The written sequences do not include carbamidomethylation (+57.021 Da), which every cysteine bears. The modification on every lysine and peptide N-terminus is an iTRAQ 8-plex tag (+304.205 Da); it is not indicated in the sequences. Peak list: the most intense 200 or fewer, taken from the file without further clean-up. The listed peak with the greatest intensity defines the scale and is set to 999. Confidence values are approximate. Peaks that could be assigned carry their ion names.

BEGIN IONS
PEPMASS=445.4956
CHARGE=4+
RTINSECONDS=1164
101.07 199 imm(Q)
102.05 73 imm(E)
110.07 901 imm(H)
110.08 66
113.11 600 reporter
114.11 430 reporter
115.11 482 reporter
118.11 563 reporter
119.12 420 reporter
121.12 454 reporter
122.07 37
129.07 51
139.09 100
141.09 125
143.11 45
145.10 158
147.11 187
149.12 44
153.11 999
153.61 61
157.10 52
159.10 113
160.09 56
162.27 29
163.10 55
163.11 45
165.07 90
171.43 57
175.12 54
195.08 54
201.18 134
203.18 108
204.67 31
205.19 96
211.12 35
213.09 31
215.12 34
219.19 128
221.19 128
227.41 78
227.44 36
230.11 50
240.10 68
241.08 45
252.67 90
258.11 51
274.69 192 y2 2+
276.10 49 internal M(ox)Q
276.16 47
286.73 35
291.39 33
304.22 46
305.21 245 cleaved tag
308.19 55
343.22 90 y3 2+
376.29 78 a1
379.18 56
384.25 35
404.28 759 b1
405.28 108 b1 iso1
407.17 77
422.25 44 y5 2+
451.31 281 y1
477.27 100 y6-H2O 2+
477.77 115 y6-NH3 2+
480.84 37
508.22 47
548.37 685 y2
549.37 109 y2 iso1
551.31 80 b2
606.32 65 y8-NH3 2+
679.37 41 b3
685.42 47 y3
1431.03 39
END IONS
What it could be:
1. VM(ox)QEQGTHPK	99%
Modifications: oxidation on M2; Chemical formula: C62[13C]14H127N21[15N]2O23S; Calculated monoisotopic mass: 1777.9606 Da; Matched intensity: 64%; Backbone bonds with an ion: 7 of 9

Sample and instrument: The sample originates from Capra hircus. The peptides result from digestion with trypsin. Note that the instrument was Q Exactive HF.